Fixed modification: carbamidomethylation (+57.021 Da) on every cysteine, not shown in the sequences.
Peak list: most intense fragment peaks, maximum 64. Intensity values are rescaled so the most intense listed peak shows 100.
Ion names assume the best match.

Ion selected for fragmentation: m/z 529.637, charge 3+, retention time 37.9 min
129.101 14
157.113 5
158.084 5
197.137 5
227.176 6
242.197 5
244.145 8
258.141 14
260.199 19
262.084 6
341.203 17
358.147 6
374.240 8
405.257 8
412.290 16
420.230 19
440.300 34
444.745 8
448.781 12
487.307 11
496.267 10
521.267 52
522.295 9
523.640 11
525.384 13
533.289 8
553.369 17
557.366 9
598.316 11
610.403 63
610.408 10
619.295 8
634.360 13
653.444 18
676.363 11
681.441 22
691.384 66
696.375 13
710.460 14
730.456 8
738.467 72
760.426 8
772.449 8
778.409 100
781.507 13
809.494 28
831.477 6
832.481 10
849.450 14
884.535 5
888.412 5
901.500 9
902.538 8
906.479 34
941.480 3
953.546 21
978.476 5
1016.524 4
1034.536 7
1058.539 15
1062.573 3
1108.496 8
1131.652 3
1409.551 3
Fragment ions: 129.10 = y_1-H2O, 242.20 = a_2, 260.20 = y_2, 262.08 = internal-TC, 405.26 = b_9 2+, 420.23 = y_3, 440.30 = b_4, 521.27 = y_4, 523.64 = parent-H2O 3+, 610.40 = b_6, 634.36 = y_5, 653.44 = a_7, 681.44 = b_7, 691.38 = y_6, 738.47 = b_8, 778.41 = y_7, 781.51 = a_9, 809.49 = b_9, 849.45 = y_8, 906.48 = y_9, 953.55 = b_11, 1016.52 = y_11-H2O, 1034.54 = y_11
First choice: RIAVIGAGASGLTCIK
Match confidence: near certain
Modifications: only the fixed ones; Chemical formula: C68H123N21O20S; Calculated mass: 1585.8974 Da; Bond coverage: 11 of 15; Residues the ladder does not order: R1-V4, I15-K16

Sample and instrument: Digestion protease: trypsin.